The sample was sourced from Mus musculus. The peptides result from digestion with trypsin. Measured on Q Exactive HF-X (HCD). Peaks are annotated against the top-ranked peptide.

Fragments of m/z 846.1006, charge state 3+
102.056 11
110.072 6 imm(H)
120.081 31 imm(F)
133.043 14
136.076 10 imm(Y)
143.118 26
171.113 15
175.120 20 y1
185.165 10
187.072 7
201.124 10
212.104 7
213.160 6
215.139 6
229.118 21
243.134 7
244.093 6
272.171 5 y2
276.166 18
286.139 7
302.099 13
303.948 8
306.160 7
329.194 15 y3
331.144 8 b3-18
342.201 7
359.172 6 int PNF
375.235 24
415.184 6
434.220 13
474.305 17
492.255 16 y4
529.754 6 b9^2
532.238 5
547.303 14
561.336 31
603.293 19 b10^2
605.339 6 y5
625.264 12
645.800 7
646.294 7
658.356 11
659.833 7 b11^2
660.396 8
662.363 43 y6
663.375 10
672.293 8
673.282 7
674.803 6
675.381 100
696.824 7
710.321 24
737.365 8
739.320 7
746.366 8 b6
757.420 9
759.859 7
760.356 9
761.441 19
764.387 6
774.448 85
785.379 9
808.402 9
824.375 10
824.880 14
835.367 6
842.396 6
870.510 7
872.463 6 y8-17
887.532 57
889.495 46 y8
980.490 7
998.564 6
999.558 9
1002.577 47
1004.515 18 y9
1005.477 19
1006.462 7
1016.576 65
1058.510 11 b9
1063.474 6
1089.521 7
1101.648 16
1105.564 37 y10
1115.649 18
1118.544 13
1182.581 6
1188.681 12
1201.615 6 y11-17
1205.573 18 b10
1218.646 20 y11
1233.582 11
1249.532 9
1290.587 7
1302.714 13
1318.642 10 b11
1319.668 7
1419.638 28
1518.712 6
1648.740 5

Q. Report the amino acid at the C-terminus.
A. The residue is arginine (R).

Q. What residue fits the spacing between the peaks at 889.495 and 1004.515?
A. The interval measures 115.020 and matches aspartate (D), residue mass 115.027.

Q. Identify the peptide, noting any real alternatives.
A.
1) GQYIHFTPNFLLTDNLGIYGPR (prob. 90%)
Probably mixed in: SSSENSVLQTLLQMR/2 at m/z 846.94, with 306.160 is y2; 434.220 is y3; 547.303 is y4; 1002.577 is y8; 1101.648 is y9; 1188.681 is y10; 1302.714 is y11